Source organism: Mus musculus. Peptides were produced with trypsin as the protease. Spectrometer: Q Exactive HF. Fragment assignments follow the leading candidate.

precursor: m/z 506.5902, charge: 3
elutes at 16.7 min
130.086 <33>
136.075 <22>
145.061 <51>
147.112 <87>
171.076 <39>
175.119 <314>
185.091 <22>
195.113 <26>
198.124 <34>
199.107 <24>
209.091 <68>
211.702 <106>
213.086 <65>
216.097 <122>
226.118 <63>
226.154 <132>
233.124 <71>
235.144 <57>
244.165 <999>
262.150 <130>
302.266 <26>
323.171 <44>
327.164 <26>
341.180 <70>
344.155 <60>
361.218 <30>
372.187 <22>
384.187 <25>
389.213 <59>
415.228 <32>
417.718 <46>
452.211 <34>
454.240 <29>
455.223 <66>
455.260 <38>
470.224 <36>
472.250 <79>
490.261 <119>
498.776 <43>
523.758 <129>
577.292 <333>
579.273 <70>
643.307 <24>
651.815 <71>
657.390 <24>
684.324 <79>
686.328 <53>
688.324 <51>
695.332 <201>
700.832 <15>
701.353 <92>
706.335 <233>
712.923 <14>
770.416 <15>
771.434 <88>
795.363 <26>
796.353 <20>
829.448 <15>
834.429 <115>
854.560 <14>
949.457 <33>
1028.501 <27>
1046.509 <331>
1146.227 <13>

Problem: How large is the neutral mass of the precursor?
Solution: The neutral mass is 1516.749 Da, from (m/z − 1.00728) × 3.

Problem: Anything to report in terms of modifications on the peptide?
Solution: No modification to report.

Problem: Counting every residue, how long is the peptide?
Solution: 14 residues in total.

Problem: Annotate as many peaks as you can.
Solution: [(175.119, "y1+ +R"), (389.213, "y3+ +VD"), (195.113, "y3++"), (490.261, "y4+ +T"), (577.292, "y5+ +S"), (706.335, "y6+ +E"), (834.429, "y7+ +K"), (417.718, "y7++"), (949.457, "y8+ +D"), (1046.509, "y9+ +P"), (523.758, "y9++"), (651.815, "y12++ +GAQ"), (695.332, "y13++ +S"), (472.250, "b5+"), (684.324, "b7+ +PD"), (1028.501, "b10+ +KES"), (372.187, "y3-NH3+"), (688.324, "y6-H2O+"), (579.273, "y10-NH3++"), (643.307, "y12-NH3++"), (686.328, "y13-H2O++"), (198.124, "b2-H2O+"), (199.107, "b2-NH3+"), (327.164, "b4-NH3+"), (454.240, "b5-H2O+"), (455.223, "b5-NH3+"), (145.061, "internal-SG"), (185.091, "internal-PD-CO"), (213.086, "internal-PD"), (216.097, "internal-SGA"), (226.118, "internal-QP"), (341.180, "internal-PDK"), (344.155, "internal-SGAQ"), (470.224, "internal-PDKE")]

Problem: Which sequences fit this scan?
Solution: KSGAQPDKESTVDR, 0.99

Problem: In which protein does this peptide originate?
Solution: E3 ubiquitin-protein ligase RBBP6 (Rbbp6, P97868), residues 1421 to 1434.

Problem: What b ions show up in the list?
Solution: b5, b7 and b10.

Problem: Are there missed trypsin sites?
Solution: Yes; the enzyme missed 2, after K1 and K8.